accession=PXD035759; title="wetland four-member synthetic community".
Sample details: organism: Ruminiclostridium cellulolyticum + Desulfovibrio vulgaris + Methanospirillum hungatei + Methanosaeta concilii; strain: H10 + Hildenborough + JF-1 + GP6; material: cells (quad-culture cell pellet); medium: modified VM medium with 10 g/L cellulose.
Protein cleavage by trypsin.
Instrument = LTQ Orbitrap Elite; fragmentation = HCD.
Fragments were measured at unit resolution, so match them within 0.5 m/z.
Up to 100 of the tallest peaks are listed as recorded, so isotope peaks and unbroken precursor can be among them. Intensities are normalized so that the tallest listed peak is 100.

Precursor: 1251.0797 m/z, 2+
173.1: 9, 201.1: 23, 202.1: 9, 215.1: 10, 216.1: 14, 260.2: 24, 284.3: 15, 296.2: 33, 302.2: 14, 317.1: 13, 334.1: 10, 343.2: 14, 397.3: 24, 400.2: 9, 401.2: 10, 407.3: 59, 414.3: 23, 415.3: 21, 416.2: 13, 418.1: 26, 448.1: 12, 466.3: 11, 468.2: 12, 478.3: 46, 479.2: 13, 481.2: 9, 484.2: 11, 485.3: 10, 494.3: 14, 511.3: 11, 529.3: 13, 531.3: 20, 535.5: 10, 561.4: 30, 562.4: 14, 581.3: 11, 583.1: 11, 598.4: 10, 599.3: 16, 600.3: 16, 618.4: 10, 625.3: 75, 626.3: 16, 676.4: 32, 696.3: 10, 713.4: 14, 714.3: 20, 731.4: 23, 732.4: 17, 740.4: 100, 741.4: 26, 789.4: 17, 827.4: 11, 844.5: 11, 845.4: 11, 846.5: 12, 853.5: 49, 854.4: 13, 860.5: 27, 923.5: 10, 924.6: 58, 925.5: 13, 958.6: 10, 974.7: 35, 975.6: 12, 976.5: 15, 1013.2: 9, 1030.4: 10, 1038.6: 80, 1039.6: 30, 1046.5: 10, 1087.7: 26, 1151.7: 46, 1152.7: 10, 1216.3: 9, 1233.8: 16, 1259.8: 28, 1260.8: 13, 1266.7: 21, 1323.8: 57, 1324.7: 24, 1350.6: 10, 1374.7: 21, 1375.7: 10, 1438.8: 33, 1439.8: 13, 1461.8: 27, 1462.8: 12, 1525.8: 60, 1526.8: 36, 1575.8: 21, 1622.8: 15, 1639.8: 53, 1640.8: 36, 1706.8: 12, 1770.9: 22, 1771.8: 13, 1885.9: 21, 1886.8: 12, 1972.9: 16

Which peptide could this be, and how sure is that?
ISLTNSDMNSDGDINALDFAM(+15.99)LK (confidence 0.99)

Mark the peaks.
201.1 [b2], 260.2 [y2], 296.2 [b3-H2O], 397.3 [b4-H2O], 407.3 [y3], 478.3 [y4], 479.2 [y4 M+1], 511.3 [b5-H2O], 529.3 [b5], 598.4 [b6-H2O], 599.3 [b6-NH3], 625.3 [y5], 626.3 [y5 M+1], 713.4 [b7-H2O], 714.3 [b7-NH3], 731.4 [b7], 740.4 [y6], 741.4 [y6 M+1], 844.5 [b8-H2O], 853.5 [y7], 854.4 [y7 M+1], 924.6 [y8], 925.5 [y8 M+1], 958.6 [b9-H2O], 976.5 [b9], 1038.6 [y9], 1039.6 [y9 M+1], 1046.5 [b10-NH3], 1151.7 [y10], 1152.7 [y10 M+1], 1266.7 [y11], 1323.8 [y12], 1324.7 [y12 M+1], 1350.6 [b13], 1438.8 [y13], 1439.8 [y13 M+1], 1525.8 [y14], 1526.8 [y14 M+1], 1622.8 [y15-NH3], 1639.8 [y15], 1640.8 [y15 M+1], 1770.9 [y16], 1771.8 [y16 M+1], 1885.9 [y17], 1886.8 [y17 M+1], 1972.9 [y18]

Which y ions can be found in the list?
y2, y3, y4, y5, y6, y7, y8, y9, y10, y11, y12, y13, y14, y15, y16, y17 and y18.